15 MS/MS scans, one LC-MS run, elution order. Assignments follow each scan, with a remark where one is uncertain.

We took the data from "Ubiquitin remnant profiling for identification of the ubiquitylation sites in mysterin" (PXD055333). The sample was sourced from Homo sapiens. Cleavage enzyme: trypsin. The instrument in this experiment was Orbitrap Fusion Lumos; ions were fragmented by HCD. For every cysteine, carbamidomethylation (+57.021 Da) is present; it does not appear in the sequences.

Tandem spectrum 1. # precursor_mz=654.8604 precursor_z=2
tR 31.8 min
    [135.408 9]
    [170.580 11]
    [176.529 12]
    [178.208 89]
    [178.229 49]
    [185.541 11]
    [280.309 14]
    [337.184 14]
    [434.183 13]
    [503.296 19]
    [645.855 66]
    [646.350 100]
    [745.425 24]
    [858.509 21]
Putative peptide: QGQHIK(+114.04)QLSR
Estimated confidence: probable, 90%
Precursor mass error: +0.3 ppm
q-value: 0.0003
Matched peaks:
503.296 → y4
745.425 → y5 +K(+114.04)
858.509 → y6 +I
434.183 → b4-17
645.855 → precursor-18^2
646.350 → precursor-17^2

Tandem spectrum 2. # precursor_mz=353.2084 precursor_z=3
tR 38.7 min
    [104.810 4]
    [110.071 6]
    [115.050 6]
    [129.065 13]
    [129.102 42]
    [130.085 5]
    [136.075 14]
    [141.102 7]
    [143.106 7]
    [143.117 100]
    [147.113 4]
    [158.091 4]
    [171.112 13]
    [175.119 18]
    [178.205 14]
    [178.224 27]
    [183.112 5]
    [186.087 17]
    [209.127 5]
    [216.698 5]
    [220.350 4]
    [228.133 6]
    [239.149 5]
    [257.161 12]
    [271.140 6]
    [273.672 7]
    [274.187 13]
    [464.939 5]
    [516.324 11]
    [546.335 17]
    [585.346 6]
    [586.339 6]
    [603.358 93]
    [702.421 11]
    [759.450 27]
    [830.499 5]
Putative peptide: GLGAGVSK(+114.04)VR
Estimated confidence: confident, 99%
Precursor mass error: -0.6 ppm
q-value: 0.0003
Matched peaks:
175.119 → y1 +R
274.187 → y2 +V
516.324 → y3 +K(+114.04)
603.358 → y4 +S
702.421 → y5 +V
759.450 → y6 +G
171.112 → b2 +GL
228.133 → b3 +G
158.091 → y1-17
257.161 → y2-17
585.346 → y4-18
586.339 → y4-17
143.117 → a2
129.065 → int. GA
186.087 → int. GAG

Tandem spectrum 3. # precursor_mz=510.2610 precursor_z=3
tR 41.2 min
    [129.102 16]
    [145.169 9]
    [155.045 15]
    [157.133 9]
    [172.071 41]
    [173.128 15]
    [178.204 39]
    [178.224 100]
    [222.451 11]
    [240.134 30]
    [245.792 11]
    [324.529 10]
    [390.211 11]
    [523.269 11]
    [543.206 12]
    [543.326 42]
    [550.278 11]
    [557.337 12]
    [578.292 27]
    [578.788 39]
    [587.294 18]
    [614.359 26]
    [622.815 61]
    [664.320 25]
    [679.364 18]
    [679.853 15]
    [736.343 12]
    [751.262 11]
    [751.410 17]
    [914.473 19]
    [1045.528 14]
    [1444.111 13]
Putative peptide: GNIAQMYHAPGK(+114.04)K
Estimated confidence: confident, 98%
Precursor mass error: -0.3 ppm
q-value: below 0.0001
Matched peaks:
543.326 → y4
614.359 → y5 +A
751.410 → y6 +H
914.473 → y7 +Y
1045.528 → y8 +M
523.269 → y8^2
587.294 → y9^2 +Q
622.815 → y10^2 +A
679.364 → y11^2 +I
172.071 → b2 +GN
129.102 → y1-18
578.788 → y9-17^2
155.045 → b2-17

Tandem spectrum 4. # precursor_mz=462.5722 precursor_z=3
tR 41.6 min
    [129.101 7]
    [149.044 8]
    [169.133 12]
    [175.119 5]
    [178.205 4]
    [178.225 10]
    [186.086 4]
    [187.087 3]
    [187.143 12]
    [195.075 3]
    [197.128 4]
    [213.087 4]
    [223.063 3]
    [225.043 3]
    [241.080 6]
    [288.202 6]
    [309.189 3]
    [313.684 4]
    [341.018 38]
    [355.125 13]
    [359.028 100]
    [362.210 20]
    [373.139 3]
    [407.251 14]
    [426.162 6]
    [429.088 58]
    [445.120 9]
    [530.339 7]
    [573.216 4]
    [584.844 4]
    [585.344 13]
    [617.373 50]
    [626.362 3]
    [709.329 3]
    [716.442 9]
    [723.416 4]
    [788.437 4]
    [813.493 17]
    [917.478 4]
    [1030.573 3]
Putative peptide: EENAEPVSK(+114.04)LR
Estimated confidence: confident, 99%
Precursor mass error: +0.1 ppm
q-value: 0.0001
Matched peaks:
175.119 → y1 +R
288.202 → y2 +L
530.339 → y3 +K(+114.04)
617.373 → y4 +S
309.189 → y4^2
716.442 → y5 +V
813.493 → y6 +P
407.251 → y6^2
373.139 → b3 +EEN
573.216 → b5 +AE
241.080 → b2-18
355.125 → b3-18
426.162 → b4-18

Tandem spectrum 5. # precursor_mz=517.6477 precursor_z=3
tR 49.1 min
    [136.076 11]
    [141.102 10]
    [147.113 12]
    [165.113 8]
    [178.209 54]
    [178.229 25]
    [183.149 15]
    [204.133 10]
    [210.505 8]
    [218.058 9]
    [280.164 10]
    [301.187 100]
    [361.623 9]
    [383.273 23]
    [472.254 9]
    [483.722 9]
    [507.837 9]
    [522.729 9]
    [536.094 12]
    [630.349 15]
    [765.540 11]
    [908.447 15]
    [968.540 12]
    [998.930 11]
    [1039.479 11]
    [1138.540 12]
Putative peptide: K(+114.04)VLKPIQLTDPGK
Estimated confidence: likely, 70%
Competing matches: KVLK(+114.04)PIQLTDPGK (unlikely, 20%)
Matched peaks (first sequence):
147.113 → y1 +K
204.133 → y2 +G
301.187 → y3 +P
630.349 → y6 +LTD
968.540 → y9 +PIQ

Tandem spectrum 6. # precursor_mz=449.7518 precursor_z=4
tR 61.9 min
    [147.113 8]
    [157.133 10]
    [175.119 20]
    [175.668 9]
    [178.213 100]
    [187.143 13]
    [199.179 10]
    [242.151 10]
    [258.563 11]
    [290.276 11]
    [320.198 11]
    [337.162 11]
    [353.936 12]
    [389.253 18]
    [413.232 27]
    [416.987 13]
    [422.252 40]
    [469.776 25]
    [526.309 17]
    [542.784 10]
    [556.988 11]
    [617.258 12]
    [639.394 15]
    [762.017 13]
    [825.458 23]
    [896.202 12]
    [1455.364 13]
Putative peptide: QK(+114.04)MDKLLGELHTLR
Estimated confidence: possible, 50%
Competing matches: QKMDK(+114.04)LLGELHTLR (possible, 40%)
Matched peaks (first sequence):
175.119 → y1 +R
389.253 → y3 +TL
526.309 → y4 +H
639.394 → y5 +L
320.198 → y5^2
825.458 → y7 +GE
413.232 → y7^2
469.776 → y8^2 +L

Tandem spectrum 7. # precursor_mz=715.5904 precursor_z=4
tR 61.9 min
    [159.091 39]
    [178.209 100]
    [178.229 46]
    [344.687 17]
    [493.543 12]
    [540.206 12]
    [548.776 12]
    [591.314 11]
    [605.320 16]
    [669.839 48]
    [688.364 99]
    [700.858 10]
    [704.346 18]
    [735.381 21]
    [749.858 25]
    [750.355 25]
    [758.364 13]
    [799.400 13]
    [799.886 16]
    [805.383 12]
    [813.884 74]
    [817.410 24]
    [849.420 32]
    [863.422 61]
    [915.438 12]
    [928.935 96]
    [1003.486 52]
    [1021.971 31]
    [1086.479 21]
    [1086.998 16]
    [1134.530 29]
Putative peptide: EERPGREEILECQVMWEPDSK(+114.04)K
Estimated confidence: probable, 85%
Precursor mass error: -0.1 ppm
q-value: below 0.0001
Matched peaks:
591.314 → y4
688.364 → y5 +P
344.687 → y5^2
817.410 → y6 +E
1003.486 → y7 +W
1134.530 → y8 +M
548.776 → b9^2
605.320 → b10^2 +L
669.839 → b11^2 +E
749.858 → b12^2 +C
813.884 → b13^2 +Q
863.422 → b14^2 +V
928.935 → b15^2 +M
1021.971 → b16^2 +W
799.400 → y6-18
805.383 → b13-17^2
159.091 → immonium W
750.355 → b12^2 iso1

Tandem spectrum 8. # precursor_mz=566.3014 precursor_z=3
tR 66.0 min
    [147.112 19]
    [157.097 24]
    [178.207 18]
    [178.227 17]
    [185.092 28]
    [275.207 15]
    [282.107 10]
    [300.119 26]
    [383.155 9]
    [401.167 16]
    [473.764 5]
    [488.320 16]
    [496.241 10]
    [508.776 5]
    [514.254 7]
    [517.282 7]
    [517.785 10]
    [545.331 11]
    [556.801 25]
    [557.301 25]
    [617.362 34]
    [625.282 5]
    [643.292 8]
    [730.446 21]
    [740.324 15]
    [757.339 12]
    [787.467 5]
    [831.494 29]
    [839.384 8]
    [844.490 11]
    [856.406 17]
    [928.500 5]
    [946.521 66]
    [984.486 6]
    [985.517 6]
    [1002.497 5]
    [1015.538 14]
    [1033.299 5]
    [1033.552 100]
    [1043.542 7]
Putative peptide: DKFSFDLGK(+114.04)GEVIK
Estimated confidence: probable, 90%
Precursor mass error: -0.5 ppm
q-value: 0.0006
Matched peaks:
147.112 → y1 +K
545.331 → y5
787.467 → y6 +K(+114.04)
844.490 → y7 +G
740.324 → b6

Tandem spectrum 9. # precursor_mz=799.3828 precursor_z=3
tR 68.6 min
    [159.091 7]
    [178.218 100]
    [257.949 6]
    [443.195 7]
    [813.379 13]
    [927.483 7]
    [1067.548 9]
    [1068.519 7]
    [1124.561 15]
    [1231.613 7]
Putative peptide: K(+114.04)QQGEQICWGGSSSVMSLATK
Estimated confidence: possible, 60%
Matched peaks:
1067.548 → y11
1124.561 → y12 +G
813.379 → b6
159.091 → immonium W

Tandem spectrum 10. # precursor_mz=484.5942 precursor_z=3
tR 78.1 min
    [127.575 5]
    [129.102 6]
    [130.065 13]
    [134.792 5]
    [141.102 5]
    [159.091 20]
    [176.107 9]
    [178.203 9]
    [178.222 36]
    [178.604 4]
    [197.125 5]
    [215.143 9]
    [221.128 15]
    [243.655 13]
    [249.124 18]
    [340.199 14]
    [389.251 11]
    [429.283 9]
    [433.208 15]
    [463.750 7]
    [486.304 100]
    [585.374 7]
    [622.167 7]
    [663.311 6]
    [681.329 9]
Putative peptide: FTFGLDWVPK(+114.04)K
Estimated confidence: probable, 95%
Precursor mass error: -0.1 ppm
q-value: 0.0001
Matched peaks:
389.251 → y2 +K(+114.04)K
486.304 → y3 +P
243.655 → y3^2
585.374 → y4 +V
249.124 → b2 +FT
681.329 → b6
129.102 → y1-18
663.311 → b6-18
221.128 → a2
340.199 → int. PK(+114.04)
433.208 → int. FGLD
159.091 → immonium W

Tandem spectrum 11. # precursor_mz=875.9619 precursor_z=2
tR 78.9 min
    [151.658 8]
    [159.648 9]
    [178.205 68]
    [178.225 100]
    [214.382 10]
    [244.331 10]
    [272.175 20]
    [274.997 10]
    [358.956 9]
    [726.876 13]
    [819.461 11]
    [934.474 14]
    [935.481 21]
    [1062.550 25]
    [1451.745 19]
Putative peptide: WIFK(+114.04)QDFSPEVLK
Estimated confidence: probable, 90%
Precursor mass error: +0.1 ppm
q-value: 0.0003
Matched peaks:
819.461 → y7
934.474 → y8 +D
1062.550 → y9 +Q
1451.745 → y11 +FK(+114.04)
272.175 → a2

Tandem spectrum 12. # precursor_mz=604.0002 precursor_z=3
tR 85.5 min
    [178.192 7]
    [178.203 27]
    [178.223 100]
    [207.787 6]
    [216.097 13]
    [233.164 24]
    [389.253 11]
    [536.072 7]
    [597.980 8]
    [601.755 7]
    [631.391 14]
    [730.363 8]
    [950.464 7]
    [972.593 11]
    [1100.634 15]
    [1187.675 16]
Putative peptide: LFTNFSGADLLK(+114.04)LTR
Estimated confidence: probable, 90%
Precursor mass error: +0.2 ppm
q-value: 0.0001
Matched peaks:
389.253 → y3 +LTR
631.391 → y4 +K(+114.04)
972.593 → y7 +DLL
1100.634 → y9 +GA
1187.675 → y10 +S
233.164 → a2
216.097 → int. SGA

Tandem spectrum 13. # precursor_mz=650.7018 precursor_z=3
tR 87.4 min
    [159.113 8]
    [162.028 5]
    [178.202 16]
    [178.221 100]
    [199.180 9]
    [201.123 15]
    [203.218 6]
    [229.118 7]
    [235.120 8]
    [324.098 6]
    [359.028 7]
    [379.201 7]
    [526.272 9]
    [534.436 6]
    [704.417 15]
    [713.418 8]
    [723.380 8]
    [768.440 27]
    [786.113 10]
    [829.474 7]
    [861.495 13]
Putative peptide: EVSVELAKVLLHLEEK(+114.04)
Estimated confidence: unlikely, 30%
Competing matches: EVSVELAK(+114.04)VLLHLEEK (unlikely, 30%)
Matched peaks (first sequence):
768.440 → y12^2
861.495 → y14^2 +SV
229.118 → b2 +EV
201.123 → a2

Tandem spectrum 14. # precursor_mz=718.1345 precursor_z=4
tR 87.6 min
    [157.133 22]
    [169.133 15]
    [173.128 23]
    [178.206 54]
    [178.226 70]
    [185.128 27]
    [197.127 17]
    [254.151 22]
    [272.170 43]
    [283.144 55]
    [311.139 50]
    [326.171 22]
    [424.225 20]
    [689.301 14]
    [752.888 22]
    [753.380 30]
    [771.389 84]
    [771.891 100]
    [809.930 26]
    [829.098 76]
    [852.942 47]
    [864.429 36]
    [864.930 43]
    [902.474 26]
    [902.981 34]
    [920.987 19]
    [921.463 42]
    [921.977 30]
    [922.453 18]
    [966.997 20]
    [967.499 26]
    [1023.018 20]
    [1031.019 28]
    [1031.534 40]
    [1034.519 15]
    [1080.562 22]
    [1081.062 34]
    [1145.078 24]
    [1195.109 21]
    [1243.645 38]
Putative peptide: IASLPVEVQEVSLLDK(+114.04)ITDKESGER
Estimated confidence: likely, 80%
Competing matches: IASLPVEVQEVSLLDKITDK(+114.04)ESGER (unlikely, 10%)
Matched peaks (first sequence):
1034.519 → y9
752.888 → y12^2 +LDK(+114.04)
852.942 → y14^2 +SL
902.474 → y15^2 +V
966.997 → y16^2 +E
1031.019 → y17^2 +Q
1080.562 → y18^2 +V
1145.078 → y19^2 +E
829.098 → y21^3 +PV
185.128 → b2 +IA
254.151 → b3-18
157.133 → a2
326.171 → int. PVE
902.981 → y15^2 iso1
967.499 → y16^2 iso1
1081.062 → y18^2 iso1

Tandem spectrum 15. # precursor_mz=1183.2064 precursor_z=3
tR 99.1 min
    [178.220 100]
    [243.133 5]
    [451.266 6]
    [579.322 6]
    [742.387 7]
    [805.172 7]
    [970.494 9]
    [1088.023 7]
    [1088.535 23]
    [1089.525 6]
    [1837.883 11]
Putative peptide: IEDIDNEDWENPQLCSDYVK(+114.04)DIYQYLR
Estimated confidence: possible, 60%
Matched peaks:
451.266 → y3 +YLR
579.322 → y4 +Q
742.387 → y5 +Y
970.494 → y7 +DI
1088.023 → y16^2
243.133 → b2 +IE